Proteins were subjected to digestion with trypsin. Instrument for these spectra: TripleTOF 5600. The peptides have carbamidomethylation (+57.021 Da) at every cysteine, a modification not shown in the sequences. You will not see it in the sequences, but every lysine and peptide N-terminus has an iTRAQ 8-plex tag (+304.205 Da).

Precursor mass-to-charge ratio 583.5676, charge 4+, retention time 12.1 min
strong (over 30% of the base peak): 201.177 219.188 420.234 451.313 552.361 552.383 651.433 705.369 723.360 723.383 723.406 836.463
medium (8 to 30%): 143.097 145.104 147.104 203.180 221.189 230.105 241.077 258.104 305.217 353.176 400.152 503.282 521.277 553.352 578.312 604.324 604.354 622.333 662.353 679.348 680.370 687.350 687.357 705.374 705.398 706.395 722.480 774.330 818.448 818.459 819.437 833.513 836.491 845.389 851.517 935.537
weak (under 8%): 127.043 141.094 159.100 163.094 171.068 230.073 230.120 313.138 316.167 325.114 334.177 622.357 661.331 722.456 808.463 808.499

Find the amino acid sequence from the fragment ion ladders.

The neutral mass of the precursor (m/z 583.5676, 4+) is 2330.241 Da.

The y ions, taken from the C-terminus, build up from water plus a proton (19.018):
y1 451.313: +432.295 = K(+304.21)
y2 552.361: +101.048 = T
y3 651.433: +99.072 = V
y4 722.480: +71.047 = A
y5 851.517: +129.037 = E
Intact peptide (MH+) less the final y ion: 1479.73 = unidentified residues

b ladder (N-terminus first), start = proton (1.007):
b1 420.234: +419.227 = D with the terminal +304.21
b2 521.277: +101.043 = T
b3 622.333: +101.056 = T
b4 723.383: +101.050 = T
b5 836.463: +113.080 = L/I
b6 935.537: +99.074 = V

From b 935.537, y 851.517 and the neutral mass: 545.20 = unidentified residues

So far the sequence reads DTTTLV(545.20 Da)EAVTK, with masses in place of the unread parts. Read L as L or I.

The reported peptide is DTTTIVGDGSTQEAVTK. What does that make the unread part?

GDGSTQ weighs 545.208, for the gap of 545.20.
Whole peptide: calculated 2330.243 Da, measured 2330.241.

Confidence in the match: 99%
Assigned peaks:
| m/z | ion |
|---|---|
| 420.234 | b1 |
| 451.313 | y1 |
| 503.282 | b2-H2O |
| 521.277 | b2 |
| 552.361 | y2 |
| 604.324 | b3-H2O |
| 622.333 | b3 |
| 651.433 | y3 |
| 705.374 | b4-H2O |
| 722.480 | y4 |
| 723.383 | b4 |
| 818.459 | b5-H2O |
| 833.513 | y5-H2O |
| 836.463 | b5 |
| 851.517 | y5 |
| 935.537 | b6 |